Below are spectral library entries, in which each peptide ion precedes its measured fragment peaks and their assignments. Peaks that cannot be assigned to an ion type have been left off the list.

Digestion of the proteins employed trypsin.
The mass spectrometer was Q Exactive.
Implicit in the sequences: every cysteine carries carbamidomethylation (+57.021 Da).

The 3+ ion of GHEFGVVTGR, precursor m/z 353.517
74.061, 0.07 imm(T) / 84.045, 0.13 imm(E-H2O) / 102.056, 0.06 imm(E) / 110.072, 0.23 imm(H) / 120.082, 1.00 imm(F) / 158.094, 0.13 y1-NH3 / 175.120, 0.24 y1 / 195.089, 0.17 b2
215.115, 0.06 y2-NH3 / 232.142, 0.17 y2 / 316.164, 0.04 y3-NH3 / 324.130, 0.11 b3 / 333.190, 0.72 y3 / 347.842, 0.05 parent-NH3^3 / 432.260, 0.34 y4 / 528.221, 0.24 b5
599.297, 0.07 a6 / 627.292, 0.17 b6
Assignment confidence: 0.99

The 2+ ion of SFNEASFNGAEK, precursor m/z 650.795
120.082, 0.18 imm(F) / 129.103, 0.47 y1-H2O / 130.087, 0.12 y1-NH3 / 147.114, 0.32 y1 / 207.114, 1.00 a2 / 235.109, 0.24 b2 / 258.145, 0.14 y2-H2O / 276.154, 0.19 y2
315.133, 0.09 NEA internal / 349.151, 0.09 b3 / 404.215, 0.12 y4 / 518.260, 0.14 y5 / 665.327, 0.17 y6 / 752.361, 0.54 y7 / 823.397, 0.50 y8 / 952.440, 0.21 y9
1049.462, 0.11 y10-NH3 / 1066.485, 0.33 y10
Assignment confidence: 0.99

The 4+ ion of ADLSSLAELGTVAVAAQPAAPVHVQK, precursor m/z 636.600
185.129, 0.11 LA internal / 187.072, 0.12 b2 / 200.104, 0.09 AQ internal / 201.088, 0.05 AE internal / 201.124, 0.14 LS internal / 229.118, 0.05 DL internal / 240.135, 0.09 PAA internal / 242.151, 0.11 AVA internal
243.135, 0.03 EL internal / 258.146, 0.04 y2-NH3 / 271.141, 0.09 AAQ internal / 272.161, 0.05 a3 / 275.171, 0.04 y2 / 300.156, 0.10 b3 / 313.187, 0.07 AVAA internal / 314.171, 0.09 LAE internal
329.182, 0.04 GTVA internal / 354.215, 0.04 y6^2 / 359.195, 0.04 a4 / 369.179, 0.04 b4-H2O / 370.211, 0.04 VAAQ internal / 387.190, 0.05 b4 / 473.779, 0.31 y9^2 / 511.303, 0.08 y4
529.298, 0.12 y10-NH3^2 / 569.293, 0.05 b6-H2O / 573.327, 0.05 y11^2 / 587.308, 0.05 b6 / 608.847, 0.05 y12^2 / 640.333, 0.03 b7-H2O / 693.897, 0.06 y14^2 / 707.424, 0.29 y6
769.380, 0.05 b8-H2O / 778.464, 0.12 y7 / 787.383, 0.07 b8 / 822.468, 0.04 y17^2 / 849.498, 0.07 y8 / 900.469, 0.04 b9 / 946.550, 1.00 y9 / 1040.532, 0.06 b11-H2O
1057.588, 0.07 y10-NH3 / 1074.617, 0.04 y10 / 1216.686, 0.08 y12
Assignment confidence: 0.99

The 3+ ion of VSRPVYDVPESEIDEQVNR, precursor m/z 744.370
175.120, 0.11 y1 / 199.108, 0.12 PE-CO internal / 217.082, 0.06 ES internal / 227.104, 0.23 PE internal / 240.099, 0.09 EQ-H2O internal / 258.109, 0.13 EQ internal / 289.163, 0.12 y2 / 296.125, 0.06 PES-H2O internal
314.136, 0.06 PES internal / 388.232, 0.07 y3 / 409.216, 0.09 b7^2 / 443.180, 0.09 PESE internal / 516.293, 0.10 y4 / 645.335, 0.21 y5 / 649.309, 0.12 y11-H2O^2 / 649.802, 0.07 y11-NH3^2
658.313, 0.34 y11^2 / 670.833, 0.04 b12-H2O^2 / 760.362, 0.49 y6 / 817.424, 1.00 b7 / 873.448, 0.29 y7 / 916.493, 0.81 b8 / 1002.486, 0.11 y8 / 1089.524, 0.38 y9
1142.593, 0.10 b10 / 1200.556, 0.06 y10-H2O / 1218.565, 0.14 y10 / 1315.619, 0.27 y11 / 1358.665, 0.13 b12
Assignment confidence: 0.99

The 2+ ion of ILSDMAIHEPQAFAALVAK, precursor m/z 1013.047
147.113, 0.12 y1 / 199.182, 0.09 a2 / 218.151, 0.44 y2 / 227.177, 0.10 b2 / 317.220, 0.25 y3 / 405.145, 0.13 SDMA internal / 430.304, 0.14 y4 / 501.338, 0.09 y5
572.381, 0.07 y6 / 603.317, 0.08 a6 / 613.306, 0.09 b6-H2O / 631.313, 0.57 b6 / 641.352, 0.12 y12^2 / 653.831, 0.24 b12^2 / 727.365, 0.23 b13^2 / 762.882, 0.36 b14^2
798.410, 0.28 b15^2 / 881.463, 0.46 b8 / 1004.036, 0.10 parent-H2O^2 / 1010.504, 0.66 b9 / 1015.601, 1.00 y10 / 1144.637, 0.51 y11 / 1235.609, 0.09 b11 / 1281.701, 0.83 y12
1306.663, 0.10 b12 / 1394.793, 0.28 y13 / 1435.699, 0.11 b13-H2O / 1465.847, 0.12 y14 / 1708.878, 0.24 b16
Assignment confidence: 0.99